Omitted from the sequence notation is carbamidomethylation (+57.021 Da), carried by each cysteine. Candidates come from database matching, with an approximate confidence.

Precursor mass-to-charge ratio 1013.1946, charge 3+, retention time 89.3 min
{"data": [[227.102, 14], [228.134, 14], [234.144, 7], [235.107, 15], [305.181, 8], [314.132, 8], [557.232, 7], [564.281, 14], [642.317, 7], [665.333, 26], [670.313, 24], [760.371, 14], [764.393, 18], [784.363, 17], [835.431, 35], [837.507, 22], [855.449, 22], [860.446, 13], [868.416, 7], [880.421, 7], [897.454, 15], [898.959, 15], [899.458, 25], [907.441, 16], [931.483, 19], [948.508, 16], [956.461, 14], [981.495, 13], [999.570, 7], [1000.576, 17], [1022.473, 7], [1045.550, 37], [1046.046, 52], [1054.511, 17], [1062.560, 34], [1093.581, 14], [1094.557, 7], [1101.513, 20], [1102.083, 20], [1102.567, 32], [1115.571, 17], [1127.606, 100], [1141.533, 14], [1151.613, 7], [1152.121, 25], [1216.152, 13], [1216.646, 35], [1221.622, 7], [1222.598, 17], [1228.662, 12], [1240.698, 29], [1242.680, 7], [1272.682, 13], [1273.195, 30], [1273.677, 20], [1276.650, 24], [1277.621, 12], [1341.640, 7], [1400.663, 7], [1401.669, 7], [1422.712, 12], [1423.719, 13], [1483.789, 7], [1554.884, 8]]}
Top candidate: LSLELGGNAPYIVFDTADVNLAVTGAMASK [fairly high, 90%]
Modifications: none; Chemical formula: C135H217N33O44S; Precursor error: +4.7 ppm; Share of listed intensity explained: 23%; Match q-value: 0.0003; Protein match: Aldehyde dehydrogenase domain-containing protein (100117954, A0A7M7TBB3); Observed mass: 3036.562 Da
Peak identities:
835.431 → y9
1062.560 → y11
665.333 → y7
1276.650 → y13
855.449 → b9
931.483 → y10-NH3
764.393 → y8
1115.571 → b11
948.508 → y10
228.134 → internal LGG
564.281 → y6
1228.662 → b12
305.181 → y3
234.144 → y2

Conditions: The sample derives from Nasonia vitripennis. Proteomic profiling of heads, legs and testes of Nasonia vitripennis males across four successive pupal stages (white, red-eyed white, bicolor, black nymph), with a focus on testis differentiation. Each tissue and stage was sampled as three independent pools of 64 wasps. The protease here was trypsin. The peptides were measured on Q Exactive HF.